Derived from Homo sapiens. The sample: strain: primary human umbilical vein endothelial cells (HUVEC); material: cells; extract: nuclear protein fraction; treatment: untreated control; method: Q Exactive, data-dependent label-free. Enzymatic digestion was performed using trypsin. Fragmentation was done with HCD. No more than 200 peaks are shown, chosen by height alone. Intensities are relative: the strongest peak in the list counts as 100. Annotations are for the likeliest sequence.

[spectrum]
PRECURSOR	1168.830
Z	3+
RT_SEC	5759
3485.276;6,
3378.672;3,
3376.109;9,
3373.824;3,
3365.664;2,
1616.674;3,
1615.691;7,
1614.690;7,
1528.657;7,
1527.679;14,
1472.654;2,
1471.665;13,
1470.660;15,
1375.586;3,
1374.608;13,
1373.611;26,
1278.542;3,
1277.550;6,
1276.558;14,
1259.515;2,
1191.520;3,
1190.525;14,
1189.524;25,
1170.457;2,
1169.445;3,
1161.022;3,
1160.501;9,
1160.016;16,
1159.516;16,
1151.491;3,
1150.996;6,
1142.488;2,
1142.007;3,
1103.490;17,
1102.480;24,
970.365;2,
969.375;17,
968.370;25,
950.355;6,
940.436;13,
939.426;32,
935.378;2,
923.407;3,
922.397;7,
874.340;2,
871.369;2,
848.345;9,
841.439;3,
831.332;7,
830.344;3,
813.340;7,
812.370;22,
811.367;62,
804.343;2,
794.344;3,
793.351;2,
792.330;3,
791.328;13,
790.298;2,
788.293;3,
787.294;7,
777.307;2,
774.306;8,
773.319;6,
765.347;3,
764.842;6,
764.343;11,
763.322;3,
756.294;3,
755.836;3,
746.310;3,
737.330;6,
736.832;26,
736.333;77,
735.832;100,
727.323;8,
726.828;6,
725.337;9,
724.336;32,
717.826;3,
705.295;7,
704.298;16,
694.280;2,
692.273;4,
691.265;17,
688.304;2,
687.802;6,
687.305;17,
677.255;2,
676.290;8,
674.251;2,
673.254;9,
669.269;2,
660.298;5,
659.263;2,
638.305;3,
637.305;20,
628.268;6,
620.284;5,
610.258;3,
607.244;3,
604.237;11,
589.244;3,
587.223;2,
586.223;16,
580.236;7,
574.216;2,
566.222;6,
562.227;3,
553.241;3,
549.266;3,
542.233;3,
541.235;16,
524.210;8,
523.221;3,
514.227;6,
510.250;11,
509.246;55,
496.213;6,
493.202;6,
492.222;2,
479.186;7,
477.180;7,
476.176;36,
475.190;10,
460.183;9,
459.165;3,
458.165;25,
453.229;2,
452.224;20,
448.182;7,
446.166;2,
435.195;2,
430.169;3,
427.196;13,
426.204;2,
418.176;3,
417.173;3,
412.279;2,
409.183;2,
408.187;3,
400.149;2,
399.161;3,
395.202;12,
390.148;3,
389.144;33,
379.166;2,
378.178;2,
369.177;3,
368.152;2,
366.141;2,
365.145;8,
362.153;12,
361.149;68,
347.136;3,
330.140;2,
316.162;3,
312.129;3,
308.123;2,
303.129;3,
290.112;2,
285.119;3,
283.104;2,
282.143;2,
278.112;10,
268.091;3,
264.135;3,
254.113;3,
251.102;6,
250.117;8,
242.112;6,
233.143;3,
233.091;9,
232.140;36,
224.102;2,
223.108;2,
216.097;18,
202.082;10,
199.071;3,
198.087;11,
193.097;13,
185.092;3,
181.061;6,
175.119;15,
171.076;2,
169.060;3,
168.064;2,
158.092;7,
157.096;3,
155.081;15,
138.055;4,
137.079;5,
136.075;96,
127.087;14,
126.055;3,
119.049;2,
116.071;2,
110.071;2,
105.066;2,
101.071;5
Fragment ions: 175.119: y_1; 232.140: y_2; 395.202: y_3; 452.224: y_4; 509.246: y_5; 637.305: y_6; 724.336: y_7; 811.367: y_8; 939.426: y_9; 1102.480: y_10; 1189.524: y_11; 1276.558: y_12; 1373.611: y_13; 687.305: y_13^2; 1470.660: y_14; 735.832: y_14^2; 1527.679: y_15; 764.343: y_15^2; 493.202: b_5; 378.178: y_3-NH3; 435.195: y_4-NH3; 492.222: y_5-NH3; 793.351: y_8-H2O; 794.344: y_8-NH3; 922.397: y_9-NH3; 1259.515: y_12-NH3; 726.828: y_14-H2O^2; 727.323: y_14-NH3^2; 755.836: y_15-NH3^2; 1150.996: y_23-NH3^2; 169.060: b_2-NH3; 389.144: b_4-NH3; 475.190: b_5-H2O; 476.176: b_5-NH3; 604.237: b_6-NH3; 691.265: b_7-NH3; 968.370: b_9-NH3; 101.071: a_1; 158.092: a_2; 127.087: PG-CO internal; 155.081: PG internal; 157.096: SP-CO internal; 185.092: SP internal; 198.087: SQ-H2O internal; 202.082: SN internal; 216.097: SQ internal; 223.108: YS-CO internal; 224.102: SPG-H2O internal; 233.091: YS-H2O internal; 242.112: SPG internal; 250.117: NY-CO internal; 251.102: YS internal; 264.135: PPS-H2O internal; 278.112: NY internal; 282.143: PPS internal; 285.119: SQS-H2O internal; 290.112: GYS-H2O internal; 303.129: SQS internal; 308.123: GYS internal; 312.129: QSN-H2O internal; 330.140: QSN internal; 347.136: SNY-H2O internal; 365.145: SNY internal; 369.177: PPSS internal; 417.173: SQSN internal; 427.196: PGSGQ internal; 479.186: SNYN internal; 541.235: PGSGQN internal; 660.298: PPSSYQ internal; 136.075: imm. Y; 137.079: imm. Y iso1; 233.143: y_2 iso1; 390.148: b_4-NH3 iso1; 453.229: y_4 iso1; 477.180: b_5-NH3 iso1; 510.250: y_5 iso1; 542.233: PGSGQN internal iso1; 638.305: y_6 iso1; 687.802: y_13^2 iso1; 688.304: y_13^2 iso2; 692.273: b_7-NH3 iso1; 725.337: y_7 iso1; 736.333: y_14^2 iso1; 736.832: y_14^2 iso2; 737.330: y_14^2 iso3; 764.842: y_15^2 iso1; 765.347: y_15^2 iso2; 812.370: y_8 iso1; 923.407: y_9-NH3 iso1; 940.436: y_9 iso1; 969.375: b_9-NH3 iso1; 1103.490: y_10 iso1; 1151.491: y_23-NH3^2 iso1; 1190.525: y_11 iso1; 1191.520: y_11 iso2; 1277.550: y_12 iso1; 1374.608: y_13 iso1; 1471.665: y_14 iso1
Match: QGGYSQSNYNSPGSGQNYSGPPSSYQSSQGGYGR as its M+1 isotope
Match confidence: 80%
Runners-up: QGGYSQSNYN[Deamidated]SPGSGQNYSGPPSSYQSSQGGYGR [5%]; anything else [15%]
Protein: Interleukin enhancer-binding factor 3 (ILF3, Q12906)